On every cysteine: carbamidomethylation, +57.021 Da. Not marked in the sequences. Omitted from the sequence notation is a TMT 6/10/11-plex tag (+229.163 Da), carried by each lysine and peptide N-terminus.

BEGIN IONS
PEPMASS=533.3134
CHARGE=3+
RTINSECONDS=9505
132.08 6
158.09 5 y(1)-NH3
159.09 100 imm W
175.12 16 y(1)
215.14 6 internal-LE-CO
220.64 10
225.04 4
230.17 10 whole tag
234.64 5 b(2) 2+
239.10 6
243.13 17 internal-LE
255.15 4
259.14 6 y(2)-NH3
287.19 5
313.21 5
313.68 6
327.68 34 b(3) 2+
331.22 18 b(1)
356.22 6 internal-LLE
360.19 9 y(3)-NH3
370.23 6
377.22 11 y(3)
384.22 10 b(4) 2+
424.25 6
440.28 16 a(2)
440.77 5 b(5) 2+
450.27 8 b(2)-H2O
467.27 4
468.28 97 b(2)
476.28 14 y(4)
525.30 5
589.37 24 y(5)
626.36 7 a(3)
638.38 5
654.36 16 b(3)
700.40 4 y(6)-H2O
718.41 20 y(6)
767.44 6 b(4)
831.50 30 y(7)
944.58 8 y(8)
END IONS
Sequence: THWLLELVTTR
ID confidence: very strong
Other contenders: -
Molecular formula: C71[13C]4H121N18[15N]O19; Share of listed intensity explained: 88%; Taxon: Homo sapiens; Neutral mass: 1596.918 Da; Order not fixed by the main ion series: none

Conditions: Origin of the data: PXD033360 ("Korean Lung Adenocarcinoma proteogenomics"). organism=Homo sapiens. Sample details: material: lung tissue; clinical group: never-smoker lung adenocarcinoma without EGFR or ALK alteration; extract: tryptic peptides, high-pH reversed-phase fraction, global proteome; fraction: 6. Cleaved with trypsin. The mass spectrometer used was Q Exactive, with HCD as the fragmentation method.